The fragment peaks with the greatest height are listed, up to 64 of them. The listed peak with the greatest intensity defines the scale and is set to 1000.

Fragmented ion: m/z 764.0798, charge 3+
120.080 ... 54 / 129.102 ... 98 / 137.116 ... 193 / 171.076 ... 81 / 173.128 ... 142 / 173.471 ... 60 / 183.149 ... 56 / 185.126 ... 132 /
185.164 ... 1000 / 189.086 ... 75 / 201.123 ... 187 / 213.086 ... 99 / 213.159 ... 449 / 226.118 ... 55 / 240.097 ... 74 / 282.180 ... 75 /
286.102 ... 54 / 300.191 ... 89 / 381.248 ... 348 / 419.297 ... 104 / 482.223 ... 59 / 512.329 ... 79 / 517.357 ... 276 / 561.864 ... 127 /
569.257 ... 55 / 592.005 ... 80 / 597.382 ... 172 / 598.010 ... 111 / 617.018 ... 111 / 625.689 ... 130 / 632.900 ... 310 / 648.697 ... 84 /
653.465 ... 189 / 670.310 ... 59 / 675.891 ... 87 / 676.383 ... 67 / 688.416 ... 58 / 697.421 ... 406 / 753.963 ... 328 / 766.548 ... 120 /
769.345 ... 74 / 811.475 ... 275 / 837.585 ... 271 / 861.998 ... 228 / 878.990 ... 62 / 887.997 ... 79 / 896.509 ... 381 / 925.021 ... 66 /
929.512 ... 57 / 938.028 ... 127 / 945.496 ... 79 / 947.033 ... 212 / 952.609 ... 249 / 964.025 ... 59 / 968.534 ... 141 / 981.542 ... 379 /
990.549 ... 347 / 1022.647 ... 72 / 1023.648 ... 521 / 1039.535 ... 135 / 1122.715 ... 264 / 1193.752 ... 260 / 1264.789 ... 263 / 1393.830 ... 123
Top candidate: VLSTS[+79.9663]TDLEAAVADALK[+8.0142]K[+8.0142]PVR[+10.0083], 95%; alternatively VLSTST[+79.9663]DLEAAVADALK[+8.0142]K[+8.0142]PVR[+10.0083], 5%
The fragments leave the site open.
Modifications: phosphorylation on S5, a heavy SILAC label on K17, a heavy SILAC label on K18 and a heavy SILAC label on R21
Elemental formula: C77[13C]18H167N18[15N]8O35P
Backbone bonds with an ion: 18 of 20
Taxon: Homo sapiens
Order not shown by the fragments: V1-L2, P19-V20
Annotated peaks (top candidate): 185.164 = a2; 1023.648 = y9; 213.159 = b2; 697.421 = y13^2; 896.509 = y17-H3PO4^2; 381.248 = y3; 990.549 = y19-H3PO4^2; 753.963 = y14^2; 632.900 = y12^2; 517.357 = y4; 811.475 = y15^2; 837.585 = y7; 1122.715 = y10; 1264.789 = y12; 1193.752 = y11; 952.609 = y8; 861.998 = y16^2; 947.033 = y18-H3PO4^2; 653.465 = y5; 201.123 = int. LS; 597.382 = y11^2; 173.128 = int. LS-CO; 1039.535 = y19^2; 185.126 = y1; 561.864 = y10^2; 1393.830 = y13; 766.548 = y6; 419.297 = y7^2; 300.191 = b3; 171.076 = int. ST-H2O; 512.329 = y9^2; 945.496 = y17^2; 282.180 = b3-H2O; 189.086 = int. ST; 688.416 = y13-H2O^2

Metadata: Sample: Homo sapiens. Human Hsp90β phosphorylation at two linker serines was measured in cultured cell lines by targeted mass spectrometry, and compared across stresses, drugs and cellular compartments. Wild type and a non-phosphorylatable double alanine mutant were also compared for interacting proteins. The measurements were made on Orbitrap Fusion.